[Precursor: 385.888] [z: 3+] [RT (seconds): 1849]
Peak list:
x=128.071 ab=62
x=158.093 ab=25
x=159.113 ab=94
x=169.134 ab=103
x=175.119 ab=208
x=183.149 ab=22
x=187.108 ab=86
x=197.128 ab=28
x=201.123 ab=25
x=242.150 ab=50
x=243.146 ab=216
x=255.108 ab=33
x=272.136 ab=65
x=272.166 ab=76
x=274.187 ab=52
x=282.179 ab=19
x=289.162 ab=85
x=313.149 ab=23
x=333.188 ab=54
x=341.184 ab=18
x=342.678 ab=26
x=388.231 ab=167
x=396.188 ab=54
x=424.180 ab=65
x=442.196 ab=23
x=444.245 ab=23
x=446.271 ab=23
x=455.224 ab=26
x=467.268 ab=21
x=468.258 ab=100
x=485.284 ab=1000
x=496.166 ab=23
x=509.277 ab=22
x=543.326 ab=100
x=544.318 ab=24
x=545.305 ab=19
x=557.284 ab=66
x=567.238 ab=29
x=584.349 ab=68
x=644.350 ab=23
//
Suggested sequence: LQGSSVVPVNR (99%)
Molecular formula: C49H86N16O16
Cleavages seen: 6 of 10
Species: Homo sapiens
Measured neutral mass: 1154.642 Da
Fragment matches: y1-NH3 at 158.093, int. SV-CO at 159.113, int. VP-CO at 169.134, y1 at 175.119, int. SV at 187.108, int. VP at 197.128, b2 at 242.150, y4²⁺ at 243.146, y2-NH3 at 272.136, y2 at 289.162, y3 at 388.231, b5-H2O at 455.224, y4-NH3 at 468.258, y4 at 485.284, y5 at 584.349

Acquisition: The sample was prepared from Homo sapiens. Protein digestion was performed with trypsin. Fragmentation | HCD.